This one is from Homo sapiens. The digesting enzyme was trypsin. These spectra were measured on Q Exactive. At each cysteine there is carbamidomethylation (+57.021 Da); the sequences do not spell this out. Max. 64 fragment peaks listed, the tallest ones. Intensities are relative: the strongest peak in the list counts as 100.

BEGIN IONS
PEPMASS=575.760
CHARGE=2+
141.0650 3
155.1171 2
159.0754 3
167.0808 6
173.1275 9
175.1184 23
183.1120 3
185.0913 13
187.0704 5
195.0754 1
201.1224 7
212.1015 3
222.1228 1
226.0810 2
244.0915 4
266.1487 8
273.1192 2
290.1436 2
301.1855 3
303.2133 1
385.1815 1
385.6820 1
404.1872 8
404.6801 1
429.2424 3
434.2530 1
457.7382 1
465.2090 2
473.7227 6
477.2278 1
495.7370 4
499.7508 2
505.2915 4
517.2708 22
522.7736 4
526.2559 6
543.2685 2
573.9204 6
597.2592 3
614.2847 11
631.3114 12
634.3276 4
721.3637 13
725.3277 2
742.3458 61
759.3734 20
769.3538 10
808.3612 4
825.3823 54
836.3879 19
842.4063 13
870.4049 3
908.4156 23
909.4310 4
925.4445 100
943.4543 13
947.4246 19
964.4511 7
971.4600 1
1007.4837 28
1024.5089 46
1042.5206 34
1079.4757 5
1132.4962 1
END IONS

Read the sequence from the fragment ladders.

At charge 2+, a precursor m/z of 575.760 gives a neutral mass of 1149.505 Da.

y series | from C-terminus | start H2O + H+ (19.018):
y1 175.1184: +156.1006 = R
y2 303.2133: +128.0949 = K
y3 434.2530: +131.0397 = M
y4 505.2915: +71.0385 = A
y5 634.3276: +129.0361 = E
y6 721.3637: +87.0361 = S
y7 836.3879: +115.0242 = D
y8 964.4511: +128.0632 = Q
y9 1079.4757: +115.0246 = D
From the end of the y ladder to the whole peptide (MH+): 71.04 = A

Result: ADQDSEAMKR, 1149.508 Da (calculated).

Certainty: 0.99
Ion assignments: 175.1184: y1, 303.2133: y2, 434.2530: y3, 505.2915: y4, 634.3276: y5, 721.3637: y6, 836.3879: y7, 964.4511: y8, 1079.4757: y9, 187.0704: b2, 947.4246: y8-NH3, 473.7227: y8-H2O++, 159.0754: a2